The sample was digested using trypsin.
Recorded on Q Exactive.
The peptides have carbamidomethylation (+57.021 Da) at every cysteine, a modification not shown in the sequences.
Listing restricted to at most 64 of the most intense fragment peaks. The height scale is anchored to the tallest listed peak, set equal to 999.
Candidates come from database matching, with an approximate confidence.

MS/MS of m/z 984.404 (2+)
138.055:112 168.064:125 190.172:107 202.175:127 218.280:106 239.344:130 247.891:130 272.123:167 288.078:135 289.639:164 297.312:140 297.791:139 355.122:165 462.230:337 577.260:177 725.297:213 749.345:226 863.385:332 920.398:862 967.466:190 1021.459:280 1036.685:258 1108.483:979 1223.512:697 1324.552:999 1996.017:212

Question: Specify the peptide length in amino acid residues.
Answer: It contains 19 residues.

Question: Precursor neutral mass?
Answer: 1966.793 Da, the result of (m/z minus 1.00728) times 2.

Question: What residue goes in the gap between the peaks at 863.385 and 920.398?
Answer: Difference 57.013, in line with glycine (G) (residue mass 57.021).

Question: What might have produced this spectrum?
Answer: VGDEDQTDSTGNATDASER (confident)

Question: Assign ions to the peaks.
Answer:
272.123: b3
462.230: y4
577.260: y5
749.345: y7
863.385: y8
920.398: y9
1021.459: y10
1108.483: y11
1223.512: y12
1324.552: y13

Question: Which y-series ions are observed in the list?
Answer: y4, y5, y7, y8, y9, y10, y11, y12 and y13.

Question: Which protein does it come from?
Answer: Potassium channel subfamily T member 2 (MEDL_11898, A0A8S3QQX7), residues 847 to 865 (other genes whose proteins hold it: 1).

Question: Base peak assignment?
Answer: The annotation at m/z 1324.552 is y13, which stands for the last 13 residues (TDSTGNATDASER), charge 1+.